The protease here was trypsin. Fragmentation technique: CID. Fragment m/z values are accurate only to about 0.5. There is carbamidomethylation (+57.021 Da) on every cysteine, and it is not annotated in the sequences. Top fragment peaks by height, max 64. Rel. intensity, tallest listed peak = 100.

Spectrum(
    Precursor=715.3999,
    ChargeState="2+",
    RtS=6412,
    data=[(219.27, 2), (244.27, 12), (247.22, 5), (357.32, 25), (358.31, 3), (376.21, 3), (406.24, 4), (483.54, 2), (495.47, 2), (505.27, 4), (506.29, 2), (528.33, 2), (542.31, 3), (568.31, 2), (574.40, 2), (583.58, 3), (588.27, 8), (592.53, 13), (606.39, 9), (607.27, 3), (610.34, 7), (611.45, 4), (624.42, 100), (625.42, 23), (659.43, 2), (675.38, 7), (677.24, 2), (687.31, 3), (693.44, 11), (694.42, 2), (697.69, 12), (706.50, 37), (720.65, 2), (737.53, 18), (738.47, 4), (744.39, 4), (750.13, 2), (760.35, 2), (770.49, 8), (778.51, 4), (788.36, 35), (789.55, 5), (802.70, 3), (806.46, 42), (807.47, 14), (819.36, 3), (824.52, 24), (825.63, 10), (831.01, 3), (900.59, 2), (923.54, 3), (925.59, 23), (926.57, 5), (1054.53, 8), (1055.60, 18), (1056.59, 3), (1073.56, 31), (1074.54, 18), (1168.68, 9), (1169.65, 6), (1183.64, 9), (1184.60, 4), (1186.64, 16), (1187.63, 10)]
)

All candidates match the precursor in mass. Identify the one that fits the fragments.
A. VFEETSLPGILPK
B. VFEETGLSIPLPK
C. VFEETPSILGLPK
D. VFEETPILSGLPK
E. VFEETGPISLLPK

Candidate A. How many b and y ions does each candidate match? 17 for A, 13 for B, 13 for C, 13 for D and 14 for E.

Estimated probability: 99%
Peak assignments: 624.42 = y6; 806.46 = b7; 706.50 = prec-H2O^2+; 788.36 = b7-H2O; 1073.56 = b10; 357.32 = y3; 824.52 = y8; 925.59 = y9; 625.42 = y6 13C; 1055.60 = b10-H2O; 1074.54 = b10 13C; 737.53 = y7; 1186.64 = b11; 592.53 = y11^2+; 244.27 = y2; 693.44 = b6; 1187.63 = b11 13C; 825.63 = y8 13C; 1168.68 = b11-H2O; 1183.64 = y11; 606.39 = b5; 1054.53 = y10; 588.27 = b5-H2O; 675.38 = b6-H2O; 926.57 = y9 13C; 789.55 = b7-H2O 13C; 247.22 = b2; 505.27 = b4; 778.51 = a7; 1184.60 = y11 13C; 738.47 = y7 13C; 607.27 = b5 13C; 376.21 = b3; 694.42 = b6 13C; 219.27 = a2